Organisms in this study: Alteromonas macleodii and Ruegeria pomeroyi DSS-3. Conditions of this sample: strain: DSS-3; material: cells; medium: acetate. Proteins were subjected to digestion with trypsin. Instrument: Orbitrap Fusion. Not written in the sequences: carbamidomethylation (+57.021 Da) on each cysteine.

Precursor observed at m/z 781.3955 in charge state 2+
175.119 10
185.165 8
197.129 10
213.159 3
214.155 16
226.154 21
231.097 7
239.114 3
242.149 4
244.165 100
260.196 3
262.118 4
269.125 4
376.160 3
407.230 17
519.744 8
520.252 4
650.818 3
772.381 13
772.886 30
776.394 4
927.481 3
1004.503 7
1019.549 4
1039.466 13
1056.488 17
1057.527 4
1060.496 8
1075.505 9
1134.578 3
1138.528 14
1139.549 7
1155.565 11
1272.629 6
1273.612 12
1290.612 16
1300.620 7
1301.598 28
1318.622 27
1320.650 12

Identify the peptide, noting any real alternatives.
QLADDLRDEVYPK
Match confidence: confident
Could also be: -

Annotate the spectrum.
[(244.17, "y2"), (407.23, "y3"), (1019.55, "y8"), (1134.58, "y9"), (1320.65, "y11"), (242.15, "b2"), (1056.49, "b9"), (1155.57, "b10"), (1318.62, "b11"), (226.15, "y2-H2O"), (1039.47, "b9-NH3"), (519.74, "b9-H2O²⁺"), (1138.53, "b10-NH3"), (1300.62, "b11-H2O"), (1301.60, "b11-NH3"), (650.82, "b11-H2O²⁺"), (214.16, "a2"), (772.38, "parent-H2O²⁺"), (772.89, "parent-NH3²⁺")]

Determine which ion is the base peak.
The peak at m/z 244.165 comes from y2, that is, the last 2 residues (PK), charge 1+.